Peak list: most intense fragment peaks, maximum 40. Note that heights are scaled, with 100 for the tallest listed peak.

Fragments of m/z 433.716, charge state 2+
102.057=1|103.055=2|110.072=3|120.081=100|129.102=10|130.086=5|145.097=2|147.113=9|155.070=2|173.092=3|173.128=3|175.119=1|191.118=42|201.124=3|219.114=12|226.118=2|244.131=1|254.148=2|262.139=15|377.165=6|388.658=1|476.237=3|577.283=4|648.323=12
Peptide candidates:
#1 AFATVDDK (99%)
Modified residues: none | Calculated monoisotopic mass: 865.4181 Da | Precursor neutral mass: 865.417 Da | Residues the ladder does not order: A1-F2
Identified fragments:
120.081	imm F
191.118	a(2)
262.139	y(2)
219.114	b(2)
648.323	y(6)
129.102	y(1)-H2O
147.113	y(1)
377.165	y(3)
130.086	y(1)-NH3
577.283	y(5)
476.237	y(4)
173.092	int(AT)
173.128	int(TV-CO)
201.124	int(TV)
145.097	int(AT-CO)
244.131	y(2)-H2O

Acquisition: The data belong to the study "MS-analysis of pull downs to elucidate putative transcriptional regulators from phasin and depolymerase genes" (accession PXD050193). The sample under study is from Cupriavidus necator H16. Sample details: strain: Re2058/pCB113 (derived from H16); material: promoter pull-down eluate from crude protein extract; medium: mineral salts medium with canola oil and urea; treatment: promoter DNA pull-down. Digested with trypsin. The measurements were made on Q Exactive HF. Multiply charged fragments may be listed at their singly charged m/z, since the data were charge-deconvoluted.